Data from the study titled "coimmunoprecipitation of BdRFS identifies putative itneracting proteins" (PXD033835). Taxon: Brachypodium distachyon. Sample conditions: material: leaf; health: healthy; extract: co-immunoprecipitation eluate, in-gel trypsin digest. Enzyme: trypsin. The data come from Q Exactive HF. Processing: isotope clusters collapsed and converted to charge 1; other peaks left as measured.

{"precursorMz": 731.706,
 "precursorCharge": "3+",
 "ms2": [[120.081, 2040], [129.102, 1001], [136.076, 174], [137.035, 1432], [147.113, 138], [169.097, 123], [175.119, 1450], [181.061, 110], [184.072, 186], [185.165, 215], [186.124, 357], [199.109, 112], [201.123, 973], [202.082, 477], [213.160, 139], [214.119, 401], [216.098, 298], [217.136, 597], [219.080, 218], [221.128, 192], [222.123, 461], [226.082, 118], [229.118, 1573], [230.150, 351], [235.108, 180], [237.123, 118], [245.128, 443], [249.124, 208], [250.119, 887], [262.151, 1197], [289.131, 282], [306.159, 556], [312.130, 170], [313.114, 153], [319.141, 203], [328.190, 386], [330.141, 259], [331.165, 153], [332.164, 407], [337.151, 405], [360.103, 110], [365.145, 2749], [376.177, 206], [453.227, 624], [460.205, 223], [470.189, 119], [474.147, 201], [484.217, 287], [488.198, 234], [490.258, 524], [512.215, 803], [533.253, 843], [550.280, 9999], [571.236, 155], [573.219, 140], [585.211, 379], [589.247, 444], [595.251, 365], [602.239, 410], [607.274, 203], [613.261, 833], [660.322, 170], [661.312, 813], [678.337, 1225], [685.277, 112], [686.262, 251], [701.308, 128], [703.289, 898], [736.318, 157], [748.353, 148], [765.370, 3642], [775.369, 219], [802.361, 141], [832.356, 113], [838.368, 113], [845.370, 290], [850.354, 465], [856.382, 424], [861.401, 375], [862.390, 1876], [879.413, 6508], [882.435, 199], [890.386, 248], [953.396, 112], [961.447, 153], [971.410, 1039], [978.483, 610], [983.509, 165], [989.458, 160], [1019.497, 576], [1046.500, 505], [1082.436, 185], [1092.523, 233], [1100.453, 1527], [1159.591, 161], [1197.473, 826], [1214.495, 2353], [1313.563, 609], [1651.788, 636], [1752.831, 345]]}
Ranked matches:
1. VEVITPEEHLGDVIGDLN[Deamidated]SR (prob. 0.70)
Precursor neutral mass: 2192.096 Da
Assigned peaks:
| m/z | ion |
|---|---|
| 229.118 | b2 |
| 175.119 | y1 |
| 262.151 | y2 |
| 201.123 | a2 |
| 1651.788 | y15 |
| 490.258 | y4 |
| 1046.500 | y10 |
| 245.128 | y2-NH3 |
| 328.190 | b3 |
| 1752.831 | y16 |
| 660.322 | b12²⁺ |
| 1159.591 | y11 |
| 237.123 | y4-NH3²⁺ |